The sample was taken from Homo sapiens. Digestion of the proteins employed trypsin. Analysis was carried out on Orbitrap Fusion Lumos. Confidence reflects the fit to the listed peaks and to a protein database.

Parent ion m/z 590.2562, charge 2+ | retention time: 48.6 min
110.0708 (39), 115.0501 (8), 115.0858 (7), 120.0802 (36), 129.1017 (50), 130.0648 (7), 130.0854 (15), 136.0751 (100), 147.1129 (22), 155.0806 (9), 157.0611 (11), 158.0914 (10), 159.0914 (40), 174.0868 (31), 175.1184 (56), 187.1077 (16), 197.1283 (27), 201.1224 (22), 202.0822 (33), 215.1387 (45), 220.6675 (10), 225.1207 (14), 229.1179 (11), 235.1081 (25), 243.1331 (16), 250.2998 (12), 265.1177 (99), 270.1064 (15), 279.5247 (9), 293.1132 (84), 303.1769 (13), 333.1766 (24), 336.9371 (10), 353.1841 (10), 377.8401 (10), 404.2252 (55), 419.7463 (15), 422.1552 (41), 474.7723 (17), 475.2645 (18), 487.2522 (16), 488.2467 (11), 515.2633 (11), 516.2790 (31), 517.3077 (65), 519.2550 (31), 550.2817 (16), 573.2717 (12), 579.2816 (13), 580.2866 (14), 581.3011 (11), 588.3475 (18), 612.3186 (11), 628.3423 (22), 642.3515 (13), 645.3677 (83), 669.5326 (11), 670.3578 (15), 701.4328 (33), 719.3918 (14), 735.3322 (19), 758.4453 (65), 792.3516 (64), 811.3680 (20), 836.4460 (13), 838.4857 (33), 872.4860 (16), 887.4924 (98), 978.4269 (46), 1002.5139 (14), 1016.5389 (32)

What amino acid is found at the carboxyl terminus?
Residue: lysine (K).

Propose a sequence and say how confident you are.
NSWGTDWGEK
Confidence: 0.99
Competing matches: -

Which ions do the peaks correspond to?
y_1-18 at 129.1017, y_1-17 at 130.0854, y_1 at 147.1129, imm W at 159.0914, a_2 at 174.0868, b_2 at 202.0822, y_3 at 333.1766, y_4 at 519.2550, y_6 at 735.3322, y_7 at 792.3516, y_8 at 978.4269
Probable co-eluting peptide: YEELQITAGR [z=2] - y_1 at 175.1184, b_2 at 293.1132, y_3 at 303.1769, y_4 at 404.2252, b_3 at 422.1552, y_5 at 517.3077, y_6 at 645.3677, y_8 at 887.4924, y_9 at 1016.5389